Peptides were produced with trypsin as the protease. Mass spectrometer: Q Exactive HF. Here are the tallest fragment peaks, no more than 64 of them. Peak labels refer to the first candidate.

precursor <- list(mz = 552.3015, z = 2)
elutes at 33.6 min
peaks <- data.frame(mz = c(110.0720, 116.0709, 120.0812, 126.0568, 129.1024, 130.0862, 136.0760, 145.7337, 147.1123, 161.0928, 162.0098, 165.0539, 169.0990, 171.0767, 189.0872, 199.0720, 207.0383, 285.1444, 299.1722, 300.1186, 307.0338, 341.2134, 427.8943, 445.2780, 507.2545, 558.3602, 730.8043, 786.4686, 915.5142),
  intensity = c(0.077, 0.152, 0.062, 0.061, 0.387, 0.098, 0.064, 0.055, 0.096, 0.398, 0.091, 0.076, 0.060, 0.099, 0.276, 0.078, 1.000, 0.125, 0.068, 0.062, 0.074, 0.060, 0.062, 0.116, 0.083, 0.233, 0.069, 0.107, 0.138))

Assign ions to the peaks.
ion	m/z
y1-H2O	129.1024
y1-NH3	130.0862
y1	147.1123
a2	161.0928
b2-H2O	171.0767
b2	189.0872
int INA	299.1722
b3-H2O	300.1186
y4	445.2780
y5	558.3602
y7	786.4686
y8	915.5142

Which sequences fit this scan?
TSEDIINALK 99%

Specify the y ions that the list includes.
y1, y4, y5, y7 and y8.